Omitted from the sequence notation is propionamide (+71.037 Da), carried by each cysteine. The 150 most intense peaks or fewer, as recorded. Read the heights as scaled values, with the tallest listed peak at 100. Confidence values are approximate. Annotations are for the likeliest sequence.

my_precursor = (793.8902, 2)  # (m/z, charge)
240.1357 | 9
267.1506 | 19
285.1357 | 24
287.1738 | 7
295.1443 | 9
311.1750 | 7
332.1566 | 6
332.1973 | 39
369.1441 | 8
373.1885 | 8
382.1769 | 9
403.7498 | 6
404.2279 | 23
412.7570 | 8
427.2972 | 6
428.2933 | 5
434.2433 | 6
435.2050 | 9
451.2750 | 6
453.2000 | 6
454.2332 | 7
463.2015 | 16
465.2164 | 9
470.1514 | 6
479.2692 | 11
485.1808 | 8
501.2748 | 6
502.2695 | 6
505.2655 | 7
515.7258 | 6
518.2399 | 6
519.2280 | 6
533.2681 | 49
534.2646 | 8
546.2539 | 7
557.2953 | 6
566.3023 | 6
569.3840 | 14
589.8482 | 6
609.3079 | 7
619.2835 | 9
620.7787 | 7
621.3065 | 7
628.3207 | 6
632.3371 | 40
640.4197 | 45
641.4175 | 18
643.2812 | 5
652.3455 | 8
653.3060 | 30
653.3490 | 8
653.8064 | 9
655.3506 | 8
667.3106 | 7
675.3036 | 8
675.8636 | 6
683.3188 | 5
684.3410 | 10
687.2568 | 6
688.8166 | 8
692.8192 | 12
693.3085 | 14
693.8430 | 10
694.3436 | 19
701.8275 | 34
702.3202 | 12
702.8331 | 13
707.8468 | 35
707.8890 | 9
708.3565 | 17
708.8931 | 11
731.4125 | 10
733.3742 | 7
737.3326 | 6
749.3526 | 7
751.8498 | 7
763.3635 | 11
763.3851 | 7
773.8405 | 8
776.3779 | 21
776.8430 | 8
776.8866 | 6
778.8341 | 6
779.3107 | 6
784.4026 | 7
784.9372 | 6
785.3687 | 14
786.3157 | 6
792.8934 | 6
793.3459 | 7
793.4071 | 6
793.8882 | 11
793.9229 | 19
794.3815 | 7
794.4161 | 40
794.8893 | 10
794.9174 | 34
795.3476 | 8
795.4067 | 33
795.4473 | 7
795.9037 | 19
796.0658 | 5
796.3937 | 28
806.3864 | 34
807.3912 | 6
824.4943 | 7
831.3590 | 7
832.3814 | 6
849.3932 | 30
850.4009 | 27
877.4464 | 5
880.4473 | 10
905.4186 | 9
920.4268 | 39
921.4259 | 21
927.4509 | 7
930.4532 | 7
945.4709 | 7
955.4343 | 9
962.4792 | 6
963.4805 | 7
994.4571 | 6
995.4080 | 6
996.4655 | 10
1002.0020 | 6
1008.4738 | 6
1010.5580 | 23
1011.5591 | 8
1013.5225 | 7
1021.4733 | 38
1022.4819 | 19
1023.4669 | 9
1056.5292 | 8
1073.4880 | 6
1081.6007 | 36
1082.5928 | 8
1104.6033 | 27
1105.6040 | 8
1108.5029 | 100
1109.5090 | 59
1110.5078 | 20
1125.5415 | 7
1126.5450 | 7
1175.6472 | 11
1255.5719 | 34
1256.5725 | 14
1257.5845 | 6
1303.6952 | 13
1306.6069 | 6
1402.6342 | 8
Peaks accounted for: 404.2279 [y_4], 533.2681 [y_5 +E], 632.3371 [y_6 +V], 806.3864 [y_7 +C], 920.4268 [y_8 +N], 1021.4733 [y_9 +T], 1108.5029 [y_10 +S], 1255.5719 [y_11 +F], 1402.6342 [y_12 +F], 701.8275 [y_12++], 737.3326 [y_13++ +A], 332.1973 [b_3 +IAF], 479.2692 [b_4 +F], 566.3023 [b_5 +S], 955.4343 [b_8 +TNC], 619.2835 [y_11-H2O++], 692.8192 [y_12-H2O++], 693.3085 [y_12-NH3++], 763.3851 [b_7-H2O], 785.3687 [precursor-NH3++], 793.8882 [precursor++], 382.1769 [FFS internal], 807.3912 [y_7 M+1], 921.4259 [y_8 M+1], 1022.4819 [y_9 M+1], 1109.5090 [y_10 M+1], 1110.5078 [y_10 M+2], 1256.5725 [y_11 M+1], 1257.5845 [y_11 M+2]
Top candidate: IAFFSTNCVEGTAR [confident]
Modified residues: only the fixed ones
Elemental formula: C69H107N19O22S
Calculated mass: 1585.7559 Da
Precursor mass error: +6.3 ppm
Explained intensity: 35%
Backbone bonds with an ion: 10 of 13
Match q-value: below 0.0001
Source protein: Sodium/potassium-transporting ATPase subunit alpha-1 (ATP1A1, P05023)
Protein's organism: Homo sapiens
Observed mass: 1585.766 Da
Residues whose order the peaks leave open: G11-R14

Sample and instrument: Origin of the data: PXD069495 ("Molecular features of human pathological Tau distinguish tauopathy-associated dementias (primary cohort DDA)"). The sample was taken from Homo sapiens. The sample: material: cerebral cortex; clinical group: chronic traumatic encephalopathy; extract: sarkosyl-insoluble fraction. The peptides result from digestion with trypsin. The instrument used was timsTOF Pro.